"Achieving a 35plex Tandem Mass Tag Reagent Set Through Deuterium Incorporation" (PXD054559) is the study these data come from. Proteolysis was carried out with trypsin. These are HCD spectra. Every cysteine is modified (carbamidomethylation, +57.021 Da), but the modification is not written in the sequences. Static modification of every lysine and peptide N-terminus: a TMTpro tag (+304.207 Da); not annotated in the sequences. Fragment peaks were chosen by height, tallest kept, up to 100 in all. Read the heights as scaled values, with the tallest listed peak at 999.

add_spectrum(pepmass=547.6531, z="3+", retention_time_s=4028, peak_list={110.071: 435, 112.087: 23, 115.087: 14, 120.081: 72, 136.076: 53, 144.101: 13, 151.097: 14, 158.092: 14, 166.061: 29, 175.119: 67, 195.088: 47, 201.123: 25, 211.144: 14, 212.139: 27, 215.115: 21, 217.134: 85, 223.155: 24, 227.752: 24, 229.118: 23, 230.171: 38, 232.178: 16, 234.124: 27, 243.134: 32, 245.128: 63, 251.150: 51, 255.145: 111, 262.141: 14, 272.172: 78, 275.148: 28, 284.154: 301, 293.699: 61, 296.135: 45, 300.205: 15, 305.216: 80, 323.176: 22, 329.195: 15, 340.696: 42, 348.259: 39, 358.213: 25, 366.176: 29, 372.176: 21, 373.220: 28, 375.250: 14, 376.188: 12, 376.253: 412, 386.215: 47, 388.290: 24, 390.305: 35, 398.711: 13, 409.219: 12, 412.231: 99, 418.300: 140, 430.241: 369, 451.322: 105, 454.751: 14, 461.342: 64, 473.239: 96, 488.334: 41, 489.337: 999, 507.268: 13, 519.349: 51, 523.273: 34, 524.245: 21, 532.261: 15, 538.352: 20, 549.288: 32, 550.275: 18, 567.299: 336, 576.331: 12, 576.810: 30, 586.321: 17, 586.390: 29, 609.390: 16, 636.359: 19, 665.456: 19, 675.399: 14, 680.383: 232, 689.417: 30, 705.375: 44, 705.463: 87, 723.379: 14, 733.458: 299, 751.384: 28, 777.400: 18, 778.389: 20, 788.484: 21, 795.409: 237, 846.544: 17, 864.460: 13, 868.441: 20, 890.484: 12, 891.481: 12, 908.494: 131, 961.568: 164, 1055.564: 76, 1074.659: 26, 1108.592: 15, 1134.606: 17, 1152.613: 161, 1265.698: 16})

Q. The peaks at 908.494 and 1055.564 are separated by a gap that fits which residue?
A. The gap amounts to 147.070; the matching residue is phenylalanine (F) at residue mass 147.068.

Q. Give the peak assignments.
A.
- 175.119: y1
- 272.172: y2
- 373.220: y3
- 430.241: y4
- 567.299: y5
- 284.154: y5^2
- 680.383: y6
- 340.696: y6^2
- 795.409: y7
- 908.494: y8
- 454.751: y8^2
- 1055.564: y9
- 1152.613: y10
- 576.810: y10^2
- 1265.698: y11
- 376.253: b1
- 489.337: b2
- 586.390: b3
- 733.458: b4
- 846.544: b5
- 961.568: b6
- 1074.659: b7
- 158.092: y1-NH3
- 255.145: y2-NH3
- 412.231: y4-H2O
- 549.288: y5-H2O
- 550.275: y5-NH3
- 275.148: y5-H2O^2
- 777.400: y7-H2O
- 778.389: y7-NH3
- 890.484: y8-H2O
- 1134.606: y10-H2O
- 348.259: a1
- 461.342: a2
- 705.463: a4
- 195.088: internal HG
- 201.123: internal LD-CO
- 211.144: internal LP
- 217.134: internal PF-CO
- 223.155: internal LH-CO
- 229.118: internal LD
- 245.128: internal PF
- 251.150: internal LH
- 296.135: internal HGT
- 358.213: internal LPF
- 366.176: internal DLH
- 376.188: internal FLD
- 409.219: internal LHGT
- 473.239: internal PFLD
- 586.321: internal PFLDL
- 723.379: internal PFLDLH
- 110.071: immonium H
- 112.087: immonium R-NH3
- 120.081: immonium F
- 305.216: whole tag
- 891.481: y8-H2O 13C

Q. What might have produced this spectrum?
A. ALPFLDLHGTPR - almost certain, 99%

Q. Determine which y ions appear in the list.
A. y1, y2, y3, y4, y5, y6, y7, y8, y9, y10 and y11.

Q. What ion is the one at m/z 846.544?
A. m/z: 846.544 | Ion: b5 | Description: the first 5 residues (ALPFL), charge 1+